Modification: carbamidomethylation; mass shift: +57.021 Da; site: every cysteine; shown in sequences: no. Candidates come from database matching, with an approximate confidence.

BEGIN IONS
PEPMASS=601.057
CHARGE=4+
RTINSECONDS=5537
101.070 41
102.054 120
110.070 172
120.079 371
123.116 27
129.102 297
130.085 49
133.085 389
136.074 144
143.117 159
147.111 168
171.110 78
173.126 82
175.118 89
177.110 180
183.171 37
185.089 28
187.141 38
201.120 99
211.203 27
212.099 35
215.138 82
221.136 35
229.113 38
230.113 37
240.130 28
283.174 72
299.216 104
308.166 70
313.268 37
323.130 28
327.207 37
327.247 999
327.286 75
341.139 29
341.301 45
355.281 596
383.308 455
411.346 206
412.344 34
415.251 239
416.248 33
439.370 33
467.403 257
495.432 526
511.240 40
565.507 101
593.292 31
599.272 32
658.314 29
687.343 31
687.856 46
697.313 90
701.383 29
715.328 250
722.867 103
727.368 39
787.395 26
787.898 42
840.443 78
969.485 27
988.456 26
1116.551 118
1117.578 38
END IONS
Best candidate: QTSPPFGLEAGTVFELKEEGHK (0.99)
Identified fragments: 147.111 = y1, 599.272 = y5, 727.368 = y6, 840.443 = y7, 969.485 = y8, 1116.551 = y9, 687.343 = y12++, 722.867 = y13++, 787.395 = y14++, 230.113 = b2, 511.240 = b5, 658.314 = b6, 715.328 = b7, 129.102 = y1-H2O, 130.085 = y1-NH3, 212.099 = b2-H2O, 697.313 = b7-H2O, 101.070 = a1, 102.054 = immonium E, 110.070 = immonium H, 120.079 = immonium F, 787.898 = y14++ 13C

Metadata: Biological source: Arabidopsis thaliana. Conditions of this sample: strain: Col-0; material: seedling nuclei; time: 15-day-old seedlings; medium: MS medium with 1% sucrose; extract: nuclear protein extract. Proteins were cut into peptides with trypsin. The instrument in this experiment was Q Exactive Plus.